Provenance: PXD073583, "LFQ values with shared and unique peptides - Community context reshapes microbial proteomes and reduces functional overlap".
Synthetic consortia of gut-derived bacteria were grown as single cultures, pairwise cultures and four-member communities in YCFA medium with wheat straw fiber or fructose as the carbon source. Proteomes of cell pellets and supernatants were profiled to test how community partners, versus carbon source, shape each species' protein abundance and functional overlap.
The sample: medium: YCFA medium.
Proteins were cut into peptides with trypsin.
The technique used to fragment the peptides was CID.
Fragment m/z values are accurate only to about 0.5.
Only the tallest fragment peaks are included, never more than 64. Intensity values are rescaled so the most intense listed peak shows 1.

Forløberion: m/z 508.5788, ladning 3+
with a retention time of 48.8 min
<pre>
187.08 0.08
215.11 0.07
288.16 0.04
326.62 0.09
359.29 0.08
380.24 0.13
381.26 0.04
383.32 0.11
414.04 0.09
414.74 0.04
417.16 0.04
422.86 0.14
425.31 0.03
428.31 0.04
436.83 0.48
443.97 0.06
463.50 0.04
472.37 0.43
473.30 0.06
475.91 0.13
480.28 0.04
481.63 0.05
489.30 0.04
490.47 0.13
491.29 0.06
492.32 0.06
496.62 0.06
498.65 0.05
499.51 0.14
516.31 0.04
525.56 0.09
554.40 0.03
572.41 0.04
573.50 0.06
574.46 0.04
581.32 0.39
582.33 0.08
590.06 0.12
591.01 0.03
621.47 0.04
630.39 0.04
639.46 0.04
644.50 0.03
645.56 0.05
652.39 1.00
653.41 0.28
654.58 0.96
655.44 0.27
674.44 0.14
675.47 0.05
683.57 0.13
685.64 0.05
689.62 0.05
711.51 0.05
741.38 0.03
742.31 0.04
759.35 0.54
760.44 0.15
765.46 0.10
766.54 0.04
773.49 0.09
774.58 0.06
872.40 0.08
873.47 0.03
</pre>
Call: SAEEVNEIAAEYAK (0.99)
Mods: none
Elemental formula: C65H102N16O26
Calculated monoisotopic mass: 1522.7151 Da
Error: -0.4 ppm
Cleavages seen: 9 of 13
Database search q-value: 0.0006
Protein match: Acetyl-CoA carboxylase, carboxyltransferase component (SAMN02745229_02303, A0A1M5ZIK5)
Protein positions: 411-424
Species: Butyrivibrio fibrisolvens
Observed mass: 1522.715 Da
Residues the ladder does not order: S1-A2, A10-E11, Y12-K14
Fragment assignments:
581.32 → y5
652.39 → y6 +A
326.62 → y6^2
765.46 → y7 +I
383.32 → y7^2
554.40 → y10^2 +VNE
683.57 → y12^2 +EE
288.16 → b3 +SAE
417.16 → b4 +E
516.31 → b5 +V
630.39 → b6 +N
759.35 → b7 +E
380.24 → b7^2
872.40 → b8 +I
436.83 → b8^2
472.37 → b9^2 +A
572.41 → b11^2 +AE
492.32 → y4-H2O
674.44 → y12-H2O^2
741.38 → b7-H2O
582.33 → y5+i
653.41 → y6+i
760.44 → b7+i
766.54 → y7+i
873.47 → b8+i